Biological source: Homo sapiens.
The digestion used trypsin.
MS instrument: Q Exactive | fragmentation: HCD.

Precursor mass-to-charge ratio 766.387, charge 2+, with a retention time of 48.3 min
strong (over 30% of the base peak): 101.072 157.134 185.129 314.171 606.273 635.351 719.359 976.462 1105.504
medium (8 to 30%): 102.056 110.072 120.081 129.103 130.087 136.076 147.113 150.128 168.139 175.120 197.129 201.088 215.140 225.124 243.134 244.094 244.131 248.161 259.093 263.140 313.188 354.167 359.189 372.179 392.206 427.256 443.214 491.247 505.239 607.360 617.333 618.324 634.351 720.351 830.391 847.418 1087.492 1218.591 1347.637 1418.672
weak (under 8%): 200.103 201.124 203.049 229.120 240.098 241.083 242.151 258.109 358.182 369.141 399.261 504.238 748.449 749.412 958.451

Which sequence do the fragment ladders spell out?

The precursor is at m/z 766.387, its charge is 2+, and its neutral mass is 1530.759 Da.

The y-ion series, read from the C-terminus, with a start of 19.018 (water plus a proton):
y1 147.113: +128.095 = K
y2 248.161: +101.048 = T
y4 491.247: +243.086 = tentatively D + Q, or E + N, or G + W, order unknown
y5 606.273: +115.026 = D
y6 719.359: +113.086 = L/I
y7 847.418: +128.059 = Q
y8 976.462: +129.044 = E
y9 1105.504: +129.042 = E
y10 1218.591: +113.087 = L/I
y11 1347.637: +129.046 = a gap consistent with E
y12 1418.672: +71.035 = A
Step from the final y ion to the whole peptide (MH+): 113.09 = L/I

b series read N-terminus first; origin at a proton (1.007):
b2 185.129: +184.122 = tentatively A + L/I, order unknown
b3 314.171: +129.042 = a gap consistent with E
b4 427.256: +113.085 = L/I

Result: LA<129.042>LEEQLD<243.086>TK, incomplete where a mass is shown. Each L may be isoleucine.

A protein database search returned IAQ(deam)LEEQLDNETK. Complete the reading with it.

Q(deam) accounts for the 129.042 gap (calc. 129.043).
NE accounts for the 243.086 gap (calc. 243.086).
Whole peptide: calculated 1530.741 Da, measured 1530.759.

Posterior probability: 99%
Ions assigned: Imm-Q 101.072, Imm-E 102.056, y1-H2O 129.103, y1-NH3 130.087, y1 147.113, a2 157.134, b2 185.129, internal-AQ(deam) 201.088, internal-LD-CO 201.124, internal-Q(deam)L-CO 215.140, internal-LD 229.120, internal-EQ-H2O 240.098, internal-EE-H2O 241.083, internal-QL 242.151, internal-Q(deam)L 243.134, internal-NE 244.094, y2 248.161, internal-EQ 258.109, internal-EE 259.093, b3 314.171, internal-Q(deam)LE-H2O 354.167, internal-Q(deam)LE 372.179, a4 399.261, b4 427.256, internal-AQ(deam)LE 443.214, y4 491.247, y5 606.273, y6 719.359, y7-NH3 830.391, y7 847.418, y8-H2O 958.451, y8 976.462, y9-H2O 1087.492, y9 1105.504, y10 1218.591, y11 1347.637, y12 1418.672